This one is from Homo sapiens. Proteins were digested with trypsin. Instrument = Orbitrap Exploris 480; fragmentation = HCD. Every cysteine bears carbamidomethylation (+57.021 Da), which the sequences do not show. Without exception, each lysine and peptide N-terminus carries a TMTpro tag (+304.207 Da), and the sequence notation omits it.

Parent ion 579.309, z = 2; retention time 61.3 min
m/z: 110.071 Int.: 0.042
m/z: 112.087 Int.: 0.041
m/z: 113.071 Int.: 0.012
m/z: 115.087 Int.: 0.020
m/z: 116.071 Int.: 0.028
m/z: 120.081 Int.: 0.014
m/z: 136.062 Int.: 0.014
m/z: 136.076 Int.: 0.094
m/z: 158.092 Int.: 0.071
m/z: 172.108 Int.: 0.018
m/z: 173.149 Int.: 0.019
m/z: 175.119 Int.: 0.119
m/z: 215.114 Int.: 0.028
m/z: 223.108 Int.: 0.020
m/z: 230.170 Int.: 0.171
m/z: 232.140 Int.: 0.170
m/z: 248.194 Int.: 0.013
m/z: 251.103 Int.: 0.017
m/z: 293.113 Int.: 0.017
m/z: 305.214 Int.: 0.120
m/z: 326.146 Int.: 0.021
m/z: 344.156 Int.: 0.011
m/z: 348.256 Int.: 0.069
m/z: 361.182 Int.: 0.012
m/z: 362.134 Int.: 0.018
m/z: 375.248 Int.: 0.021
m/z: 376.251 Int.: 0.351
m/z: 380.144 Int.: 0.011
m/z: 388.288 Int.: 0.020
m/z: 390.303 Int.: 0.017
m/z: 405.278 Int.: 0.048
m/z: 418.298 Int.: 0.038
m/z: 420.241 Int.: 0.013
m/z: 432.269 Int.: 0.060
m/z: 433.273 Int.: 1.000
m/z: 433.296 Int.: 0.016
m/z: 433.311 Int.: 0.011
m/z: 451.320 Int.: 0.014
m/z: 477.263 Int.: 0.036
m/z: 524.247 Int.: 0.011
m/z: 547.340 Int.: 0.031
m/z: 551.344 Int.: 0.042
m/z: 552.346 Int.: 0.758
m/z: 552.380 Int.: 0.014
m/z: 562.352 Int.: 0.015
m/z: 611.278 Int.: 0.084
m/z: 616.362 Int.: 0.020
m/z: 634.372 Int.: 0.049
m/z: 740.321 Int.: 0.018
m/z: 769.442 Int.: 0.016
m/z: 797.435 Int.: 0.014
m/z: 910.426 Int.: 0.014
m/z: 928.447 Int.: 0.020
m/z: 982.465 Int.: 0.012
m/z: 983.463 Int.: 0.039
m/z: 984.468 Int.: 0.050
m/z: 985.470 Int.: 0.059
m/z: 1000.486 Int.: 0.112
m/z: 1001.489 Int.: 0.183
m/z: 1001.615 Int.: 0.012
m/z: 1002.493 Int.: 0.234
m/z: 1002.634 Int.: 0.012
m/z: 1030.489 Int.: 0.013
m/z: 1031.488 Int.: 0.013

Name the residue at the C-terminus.
Residue: arginine (R).

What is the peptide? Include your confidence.
1. IESYEGR, 0.99

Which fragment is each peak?
232.14  y2
305.21  whole tag
175.12  y1
136.08  Imm-Y
611.28  y5
158.09  y1-NH3
634.37  b3
112.09  Imm-R-NH3
418.30  b1
547.34  b2
215.11  y2-NH3
616.36  b3-H2O
740.32  y6
390.30  a1
769.44  a4
797.44  b4
361.18  y3
344.16  y3-NH3
524.25  y4

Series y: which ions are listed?
y1, y2, y3, y4, y5 and y6.